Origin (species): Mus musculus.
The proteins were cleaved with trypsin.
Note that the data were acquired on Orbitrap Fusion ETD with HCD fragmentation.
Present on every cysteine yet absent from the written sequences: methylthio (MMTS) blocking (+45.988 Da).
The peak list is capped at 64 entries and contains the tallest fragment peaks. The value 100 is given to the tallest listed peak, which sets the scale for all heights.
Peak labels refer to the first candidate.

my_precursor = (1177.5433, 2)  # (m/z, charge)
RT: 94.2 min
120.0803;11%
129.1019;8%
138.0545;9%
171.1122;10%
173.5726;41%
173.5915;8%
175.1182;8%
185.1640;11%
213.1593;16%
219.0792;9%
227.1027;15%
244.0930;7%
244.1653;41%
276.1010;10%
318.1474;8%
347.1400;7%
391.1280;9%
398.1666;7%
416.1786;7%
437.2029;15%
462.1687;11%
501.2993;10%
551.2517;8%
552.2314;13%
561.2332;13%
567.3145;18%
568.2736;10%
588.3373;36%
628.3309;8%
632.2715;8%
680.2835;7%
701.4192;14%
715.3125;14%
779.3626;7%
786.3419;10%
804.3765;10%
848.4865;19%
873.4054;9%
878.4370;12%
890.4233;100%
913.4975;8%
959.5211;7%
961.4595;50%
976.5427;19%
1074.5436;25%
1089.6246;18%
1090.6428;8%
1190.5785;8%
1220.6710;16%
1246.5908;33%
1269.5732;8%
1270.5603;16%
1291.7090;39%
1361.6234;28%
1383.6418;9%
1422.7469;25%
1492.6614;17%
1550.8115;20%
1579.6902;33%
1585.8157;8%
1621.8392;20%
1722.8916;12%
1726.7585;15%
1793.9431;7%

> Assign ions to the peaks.
890.4233 [y(7)], 961.4595 [y(8)], 1246.5908 [y(11)], 1579.6902 [y(14)], 1361.6234 [y(12)], 1074.5436 [y(9)], 567.3145 [int PLQDI], 1492.6614 [y(13)], 213.1593 [b(2)], 1726.7585 [y(15)], 437.2029 [y(3)], 552.2314 [y(4)], 120.0803 [Imm-F], 185.1640 [a(2)], 391.1280 [int SMDG], 628.3309 [b(7)], 175.1182 [y(1)], 244.0930 [int DGA], 680.2835 [y(5)]

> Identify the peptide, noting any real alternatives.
{"LVATDGAFSMDGDIAPLQDICR": "confident, 99%"}
Another precursor seems to contribute: VAM(ox)QDATAQMAMLQFISSGLPK/2 at m/z 1177.58, with 171.1122 [b(2)], 244.1653 [y(2)], 318.1474 [b(3)], 501.2993 [y(5)], 561.2332 [b(5)], 588.3373 [y(6)], 632.2715 [b(6)], 701.4192 [y(7)], 848.4865 [y(8)], 976.5427 [y(9)], 1089.6246 [y(10)], 1220.6710 [y(11)], 1291.7090 [y(12)], 1422.7469 [y(13)], 1550.8115 [y(14)], 1621.8392 [y(15)], 1722.8916 [y(16)]